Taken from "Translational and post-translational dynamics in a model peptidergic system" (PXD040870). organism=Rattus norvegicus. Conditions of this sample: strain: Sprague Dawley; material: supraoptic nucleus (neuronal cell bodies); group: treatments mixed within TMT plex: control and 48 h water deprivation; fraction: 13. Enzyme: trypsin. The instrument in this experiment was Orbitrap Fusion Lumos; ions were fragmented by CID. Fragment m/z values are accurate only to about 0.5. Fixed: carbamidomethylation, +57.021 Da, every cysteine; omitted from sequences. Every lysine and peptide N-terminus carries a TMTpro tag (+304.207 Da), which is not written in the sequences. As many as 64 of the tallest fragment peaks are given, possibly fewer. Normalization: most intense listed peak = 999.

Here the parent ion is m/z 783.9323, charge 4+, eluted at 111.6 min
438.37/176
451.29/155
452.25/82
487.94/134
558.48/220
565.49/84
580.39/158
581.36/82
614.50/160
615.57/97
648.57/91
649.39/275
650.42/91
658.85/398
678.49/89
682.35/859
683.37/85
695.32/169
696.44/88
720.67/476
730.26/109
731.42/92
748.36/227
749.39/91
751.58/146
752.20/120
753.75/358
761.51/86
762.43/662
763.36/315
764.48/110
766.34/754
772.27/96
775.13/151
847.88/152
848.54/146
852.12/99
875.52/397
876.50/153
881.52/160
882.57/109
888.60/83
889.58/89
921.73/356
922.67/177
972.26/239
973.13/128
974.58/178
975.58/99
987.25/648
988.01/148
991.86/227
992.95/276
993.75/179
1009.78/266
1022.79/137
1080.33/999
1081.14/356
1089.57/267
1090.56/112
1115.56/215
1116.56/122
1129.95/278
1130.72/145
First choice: TDGALLVN[Deamidated]AMFFKPHWDEK
Confidence in the match: 95%
Molecular formula: C127[13C]21H225N27[15N]6O38S; Matched intensity: 57%; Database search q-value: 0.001; From protein: Serpin H1 (Serpinh1, P29457); Taxon: Rattus norvegicus
Peak identities:
1080.33: y12++
682.35: y11+++
762.43: b5
987.25: y10++
720.67: y12+++
875.52: b6
753.75: y13+++
921.73: y9++
763.36: b5 iso1
649.39: b4
1089.57: b8
1009.78: b13++
558.48: y6++
1115.56: y6
974.58: b7
695.32: y3
881.52: y4
580.39: y2
451.29: y1
876.50: b6 iso1
1022.79: y11++
1116.56: y6 iso1
1090.56: b8 iso1
882.57: y4 iso1
975.58: b7 iso1
650.42: b4 iso1
696.44: y3 iso1